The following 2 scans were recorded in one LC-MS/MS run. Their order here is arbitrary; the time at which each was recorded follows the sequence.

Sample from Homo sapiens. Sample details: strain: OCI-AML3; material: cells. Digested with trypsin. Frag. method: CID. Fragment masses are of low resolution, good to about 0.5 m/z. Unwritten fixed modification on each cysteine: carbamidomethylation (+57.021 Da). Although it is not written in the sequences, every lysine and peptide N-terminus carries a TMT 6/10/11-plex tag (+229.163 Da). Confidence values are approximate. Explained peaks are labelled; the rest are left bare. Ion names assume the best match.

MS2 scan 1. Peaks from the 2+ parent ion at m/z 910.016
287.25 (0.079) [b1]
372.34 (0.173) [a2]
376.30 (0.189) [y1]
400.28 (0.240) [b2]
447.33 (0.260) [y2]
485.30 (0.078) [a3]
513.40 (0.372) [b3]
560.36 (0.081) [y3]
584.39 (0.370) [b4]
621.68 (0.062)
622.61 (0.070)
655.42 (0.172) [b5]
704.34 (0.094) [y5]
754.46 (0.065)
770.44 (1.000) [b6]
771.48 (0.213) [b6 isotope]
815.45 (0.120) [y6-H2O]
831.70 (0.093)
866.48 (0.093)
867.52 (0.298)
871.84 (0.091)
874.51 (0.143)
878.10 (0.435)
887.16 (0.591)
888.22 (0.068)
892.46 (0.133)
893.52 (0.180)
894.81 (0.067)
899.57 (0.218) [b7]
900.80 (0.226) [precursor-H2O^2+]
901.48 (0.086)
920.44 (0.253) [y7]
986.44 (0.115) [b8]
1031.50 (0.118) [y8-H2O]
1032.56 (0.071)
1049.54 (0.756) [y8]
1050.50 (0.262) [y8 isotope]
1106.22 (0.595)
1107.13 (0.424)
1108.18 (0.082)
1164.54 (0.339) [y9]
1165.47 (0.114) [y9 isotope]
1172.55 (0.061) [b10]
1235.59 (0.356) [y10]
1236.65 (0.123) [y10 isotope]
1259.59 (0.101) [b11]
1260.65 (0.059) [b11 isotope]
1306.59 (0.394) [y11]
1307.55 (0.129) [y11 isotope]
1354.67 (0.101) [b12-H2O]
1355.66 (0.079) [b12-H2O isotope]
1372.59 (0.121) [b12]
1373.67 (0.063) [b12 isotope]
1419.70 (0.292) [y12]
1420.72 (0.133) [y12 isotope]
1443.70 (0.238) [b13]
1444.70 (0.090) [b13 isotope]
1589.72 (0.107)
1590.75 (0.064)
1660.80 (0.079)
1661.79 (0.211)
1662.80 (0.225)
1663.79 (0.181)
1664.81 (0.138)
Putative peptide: GILAADEST(fo)GSIAK
Est. probability: 85%
Recorded at 106.2 min

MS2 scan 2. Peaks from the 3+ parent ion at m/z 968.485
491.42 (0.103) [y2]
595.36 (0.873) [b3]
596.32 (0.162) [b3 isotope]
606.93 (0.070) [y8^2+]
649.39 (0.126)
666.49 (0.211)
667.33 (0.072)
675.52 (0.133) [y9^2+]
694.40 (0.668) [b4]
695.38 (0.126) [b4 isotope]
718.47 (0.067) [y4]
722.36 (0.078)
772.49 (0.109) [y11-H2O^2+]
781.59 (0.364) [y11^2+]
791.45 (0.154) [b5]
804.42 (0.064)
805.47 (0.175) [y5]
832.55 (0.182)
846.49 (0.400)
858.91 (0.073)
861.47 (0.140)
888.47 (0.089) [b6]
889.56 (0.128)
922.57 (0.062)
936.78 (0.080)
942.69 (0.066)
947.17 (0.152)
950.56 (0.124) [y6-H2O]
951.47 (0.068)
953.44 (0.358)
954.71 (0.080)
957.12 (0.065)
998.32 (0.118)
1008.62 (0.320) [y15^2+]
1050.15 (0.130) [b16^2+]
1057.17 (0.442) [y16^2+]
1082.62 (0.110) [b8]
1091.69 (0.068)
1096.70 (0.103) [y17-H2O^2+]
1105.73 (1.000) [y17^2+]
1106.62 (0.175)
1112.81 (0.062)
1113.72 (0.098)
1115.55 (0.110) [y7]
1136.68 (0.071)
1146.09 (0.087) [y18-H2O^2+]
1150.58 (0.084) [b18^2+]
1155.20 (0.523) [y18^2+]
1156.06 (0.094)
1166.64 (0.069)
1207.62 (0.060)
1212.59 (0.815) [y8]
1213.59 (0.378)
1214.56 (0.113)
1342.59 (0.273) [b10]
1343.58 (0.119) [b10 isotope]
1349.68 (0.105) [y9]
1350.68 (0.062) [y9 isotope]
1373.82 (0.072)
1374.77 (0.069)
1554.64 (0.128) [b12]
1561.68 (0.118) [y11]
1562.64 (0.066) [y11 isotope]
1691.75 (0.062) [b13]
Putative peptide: SYDVPPPPMEPDHPFYSNIS(fo)K
Est. probability: 90%
Recorded at 119.3 min